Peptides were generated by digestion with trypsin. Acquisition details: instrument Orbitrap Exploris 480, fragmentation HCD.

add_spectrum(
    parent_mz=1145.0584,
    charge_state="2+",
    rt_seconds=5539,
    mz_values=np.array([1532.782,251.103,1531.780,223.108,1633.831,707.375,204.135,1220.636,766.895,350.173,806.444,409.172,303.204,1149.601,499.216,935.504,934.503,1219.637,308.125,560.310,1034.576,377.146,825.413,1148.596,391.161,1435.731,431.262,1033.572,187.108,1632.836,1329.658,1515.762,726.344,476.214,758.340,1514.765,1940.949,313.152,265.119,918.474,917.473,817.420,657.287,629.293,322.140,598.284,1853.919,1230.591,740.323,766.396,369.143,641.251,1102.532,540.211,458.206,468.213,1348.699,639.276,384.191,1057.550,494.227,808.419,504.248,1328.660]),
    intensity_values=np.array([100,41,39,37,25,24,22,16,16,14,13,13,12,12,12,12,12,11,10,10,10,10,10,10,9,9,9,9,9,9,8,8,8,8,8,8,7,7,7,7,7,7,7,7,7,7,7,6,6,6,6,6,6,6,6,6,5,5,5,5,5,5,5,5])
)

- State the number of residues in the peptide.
  The peptide has 21 residues.

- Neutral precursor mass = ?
  Multiplying (m/z − 1.00728) by 2 gives a neutral mass of 2288.102 Da.

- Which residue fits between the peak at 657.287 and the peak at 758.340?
  The gap is 101.053, which matches threonine (T), residue mass 101.048.

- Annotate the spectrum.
  y2 +GK	204.135
y3 +V	303.204
y4 +Q	431.262
y5 +E	560.310
y6 +F	707.375
y7 +V	806.444
y8 +Q	934.503
y9 +V	1033.572
y10 +D	1148.596
y11 +A	1219.637
y14 +PSQ	1531.780
y14++	766.396
y15 +T	1632.836
b2 +SY	251.103
b3 +V	350.173
b5 +SG	494.227
b6 +Y	657.287
b7 +T	758.340
y2-NH3	187.108
y8-NH3	917.473
y14-NH3	1514.765
b5-H2O	476.214
b6-H2O	639.276
b7-H2O	740.323
a2	223.108
a6	629.293
internal-YT	265.119
internal-SGY	308.125
internal-PSQ	313.152
internal-GYT	322.140
internal-PSQA	384.191
internal-SGYT	409.172
internal-PSQAD	499.216
internal-QVFE	504.248
internal-PSQADV	598.284
y8-NH3 M+1	918.474
y8 M+1	935.504
y9 M+1	1034.576
y10 M+1	1149.601
y14-NH3 M+1	1515.762

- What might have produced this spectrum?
  SYVSGYTPSQADVQVFEQVGK
Chance of being right: 0.99

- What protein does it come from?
  Elongation factor 1-beta' (P29522), residues 23 to 43.

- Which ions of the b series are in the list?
  b2, b3, b5, b6 and b7.